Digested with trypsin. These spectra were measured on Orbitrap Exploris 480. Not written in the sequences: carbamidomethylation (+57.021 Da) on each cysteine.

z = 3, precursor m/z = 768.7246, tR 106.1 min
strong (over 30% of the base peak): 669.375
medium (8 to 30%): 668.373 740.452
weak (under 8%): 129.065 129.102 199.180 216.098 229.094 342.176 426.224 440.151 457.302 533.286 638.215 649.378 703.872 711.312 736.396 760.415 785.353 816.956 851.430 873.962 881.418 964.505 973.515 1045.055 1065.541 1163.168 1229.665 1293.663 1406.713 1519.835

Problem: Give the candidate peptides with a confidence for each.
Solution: TNNNNNIIINNTLDSLM(ox)NKK (almost certain)

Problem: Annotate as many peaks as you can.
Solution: {"649.378": "y5", "736.396": "y6", "851.430": "y7", "426.224": "y7++", "964.505": "y8", "1065.541": "y9", "533.286": "y9++", "1293.663": "y11", "1406.713": "y12", "703.872": "y12++", "1519.835": "y13", "760.415": "y13++", "816.956": "y14++", "873.962": "y15++", "1045.055": "y18++", "216.098": "b2", "785.353": "b7", "129.102": "y1-H2O", "881.418": "b8-NH3"}

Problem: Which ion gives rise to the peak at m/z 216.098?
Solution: The peak at m/z 216.098 is assigned to b2, which represents the first 2 residues (TN), charge 1+.

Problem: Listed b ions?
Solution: b2 and b7.

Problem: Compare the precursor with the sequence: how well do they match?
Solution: -0.9 ppm, based on a calculated m/z of 768.7253.

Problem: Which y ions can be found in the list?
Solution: y5, y6, y7, y8, y9, y11, y12, y13, y14, y15 and y18.